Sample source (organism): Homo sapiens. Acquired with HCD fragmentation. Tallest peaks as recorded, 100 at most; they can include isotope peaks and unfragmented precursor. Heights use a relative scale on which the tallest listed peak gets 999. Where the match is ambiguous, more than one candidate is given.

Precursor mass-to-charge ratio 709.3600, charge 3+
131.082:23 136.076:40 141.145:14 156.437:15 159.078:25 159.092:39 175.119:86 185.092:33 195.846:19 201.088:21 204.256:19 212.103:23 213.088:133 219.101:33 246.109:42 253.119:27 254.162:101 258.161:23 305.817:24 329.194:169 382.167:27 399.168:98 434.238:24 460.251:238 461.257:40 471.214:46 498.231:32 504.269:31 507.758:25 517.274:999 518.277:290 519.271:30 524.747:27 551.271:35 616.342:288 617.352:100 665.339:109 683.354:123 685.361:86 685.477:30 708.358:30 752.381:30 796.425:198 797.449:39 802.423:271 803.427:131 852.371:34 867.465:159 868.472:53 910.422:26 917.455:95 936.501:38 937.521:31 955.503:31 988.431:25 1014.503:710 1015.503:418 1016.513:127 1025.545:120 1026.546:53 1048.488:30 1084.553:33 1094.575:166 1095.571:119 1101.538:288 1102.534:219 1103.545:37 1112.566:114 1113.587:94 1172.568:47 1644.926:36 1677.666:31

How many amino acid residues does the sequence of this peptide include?
21 residues long.

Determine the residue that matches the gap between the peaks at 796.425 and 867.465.
Taking the difference yields 71.040, in agreement with alanine (A), residue mass 71.037.

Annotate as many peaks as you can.
131.082 [GT-CO internal]; 159.078 [GT internal]; 159.092 [immonium W]; 175.119 [y1+]; 185.092 [PS internal]; 213.088 [PD internal]; 246.109 [SGT internal]; 254.162 [b2+]; 258.161 [y2-H2O+]; 399.168 [PDW internal]; 434.238 [b9++]; 460.251 [y4+]; 461.257 [y4+ isotope]; 504.269 [b11-H2O++]; 507.758 [y9++]; 517.274 [y5+]; 518.277 [y5+ isotope]; 551.271 [y10++]; 616.342 [y6+]; 665.339 [b7-H2O+]; 683.354 [b7+]; 796.425 [b8+]; 802.423 [y7+]; 803.427 [y7+ isotope]; 867.465 [b9+]; 868.472 [b9+ isotope]; 917.455 [y8+]; 936.501 [b10-H2O+]; 1014.503 [y9+]; 1015.503 [y9+ isotope]; 1016.513 [y9+ 2nd isotope]; 1025.545 [b11+]; 1026.546 [b11+ isotope]; 1094.575 [b12-H2O+]; 1095.571 [b12-H2O+ isotope]; 1101.538 [y10+]; 1102.534 [y10+ isotope]; 1103.545 [y10+ 2nd isotope]; 1112.566 [b12+]; 1172.568 [y11+]

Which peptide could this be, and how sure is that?
PRPSSGTLASASPDWVGPSTR (0.99)

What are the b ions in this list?
b2, b7, b8, b9, b11 and b12.

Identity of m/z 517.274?
The signal at m/z 517.274 corresponds to y5+, namely the last 5 residues (GPSTR), charge 1+.

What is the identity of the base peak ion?
The ion y5+ gives the peak at m/z 517.274; it corresponds to the last 5 residues (GPSTR), charge 1+.

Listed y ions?
y1, y4, y5, y6, y7, y8, y9, y10 and y11.